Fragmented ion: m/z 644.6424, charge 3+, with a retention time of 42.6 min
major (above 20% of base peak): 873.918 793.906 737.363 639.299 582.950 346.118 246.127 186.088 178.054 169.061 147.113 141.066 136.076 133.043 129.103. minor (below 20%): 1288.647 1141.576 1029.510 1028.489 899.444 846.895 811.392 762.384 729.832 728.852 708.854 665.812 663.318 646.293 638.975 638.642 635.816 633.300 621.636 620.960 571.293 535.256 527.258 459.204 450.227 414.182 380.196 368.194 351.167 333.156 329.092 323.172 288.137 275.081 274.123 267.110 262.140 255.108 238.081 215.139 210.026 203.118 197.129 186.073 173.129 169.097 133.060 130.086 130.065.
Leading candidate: ANC(cam)LGQFLEHVQC(cam)IDK 99%
PTMs: carbamidomethylation on C3 and carbamidomethylation on C13
Formula: C82H130N24O26S2
Precursor error: +1.3 ppm
Share of listed intensity explained: 69%
Bonds covered: 13 of 15
From protein: Probable cytochrome b-c1 complex subunit 6 (uqcrh, Q1ZXP3)
Position in protein: 43-58
Stretches of unproven order: A1-N2, C13-I14
Annotated peaks:
m/z 147.113: y1 +K
m/z 262.140: y2 +D
m/z 535.256: y4 +C(cam)I
m/z 663.318: y5 +Q
m/z 762.384: y6 +V
m/z 899.444: y7 +H
m/z 450.227: y7++
m/z 1028.489: y8 +E
m/z 1141.576: y9 +L
m/z 571.293: y9++
m/z 1288.647: y10 +F
m/z 708.854: y11++ +Q
m/z 737.363: y12++ +G
m/z 793.906: y13++ +L
m/z 873.918: y14++ +C(cam)
m/z 582.950: y14+++
m/z 186.088: b2 +AN
m/z 346.118: b3 +C(cam)
m/z 459.204: b4 +L
m/z 129.103: y1-H2O
m/z 130.086: y1-NH3
m/z 646.293: y5-NH3
m/z 635.816: y10-H2O++
m/z 728.852: y12-NH3++
m/z 169.061: b2-NH3
m/z 329.092: b3-NH3
m/z 638.642: prec-H2O+++
m/z 638.975: prec-NH3+++
m/z 246.127: C(cam)L-CO internal
m/z 267.110: EH internal
m/z 274.123: C(cam)L internal
m/z 275.081: NC(cam) internal
m/z 333.156: GQF internal
m/z 380.196: LEH internal
m/z 133.043: immonium C(cam)

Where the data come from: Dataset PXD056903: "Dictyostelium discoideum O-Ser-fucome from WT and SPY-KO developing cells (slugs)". Biological source: Dictyostelium discoideum. O-fucosylated proteins of Dictyostelium discoideum slugs were captured by immunoprecipitation with anti-O-Ser-fucose antibodies. Wild-type AX3 was compared with a spy knockout lacking the O-fucosyltransferase, using three biological replicates with three technical replicates each. Sample conditions: strain: AX3; genotype: wild type; treatment: immunoprecipitation with anti-O-Ser-fucose antibody; extract: anti-FOS immunoprecipitate. For digestion, trypsin was used. Acquisition details: instrument Q Exactive Plus, fragmentation HCD.